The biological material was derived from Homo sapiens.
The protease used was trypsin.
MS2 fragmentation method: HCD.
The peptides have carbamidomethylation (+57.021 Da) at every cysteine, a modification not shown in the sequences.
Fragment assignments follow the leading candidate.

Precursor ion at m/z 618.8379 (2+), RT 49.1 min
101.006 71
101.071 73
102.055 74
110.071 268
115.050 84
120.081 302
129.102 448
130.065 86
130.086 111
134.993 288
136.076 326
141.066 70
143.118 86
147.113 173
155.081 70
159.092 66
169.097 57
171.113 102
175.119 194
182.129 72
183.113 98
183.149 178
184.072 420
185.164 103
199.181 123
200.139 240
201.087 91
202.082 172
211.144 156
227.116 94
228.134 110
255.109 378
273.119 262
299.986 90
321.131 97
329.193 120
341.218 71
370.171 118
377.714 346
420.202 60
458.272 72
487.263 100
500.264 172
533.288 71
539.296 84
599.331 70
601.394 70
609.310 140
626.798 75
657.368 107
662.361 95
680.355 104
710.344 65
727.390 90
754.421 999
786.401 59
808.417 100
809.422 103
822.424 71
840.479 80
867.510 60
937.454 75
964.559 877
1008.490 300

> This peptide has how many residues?
A total of 13 residues.

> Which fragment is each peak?
| m/z | ion |
|---|---|
| 175.119 | y1 |
| 329.193 | y3 |
| 487.263 | y5 |
| 657.368 | y7 |
| 754.421 | y8 |
| 377.714 | y8++ |
| 867.510 | y9 |
| 964.559 | y10 |
| 115.050 | b1 |
| 202.082 | b2 |
| 273.119 | b3 |
| 370.171 | b4 |
| 184.072 | b2-H2O |
| 255.109 | b3-H2O |
| 143.118 | int GL-CO |
| 155.081 | int PG |
| 169.097 | int AP |
| 171.113 | int GL |
| 183.149 | int PL-CO |
| 211.144 | int PL |

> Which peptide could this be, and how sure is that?
(carb)-ASAPLPGLSAPGR
Match confidence: 99%
Alternative assignments: none

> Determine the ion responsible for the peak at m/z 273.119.
For m/z 273.119, the assignment is b3: the first 3 residues (ASA), charge 1+.

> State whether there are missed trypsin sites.
Missed cleavages: none.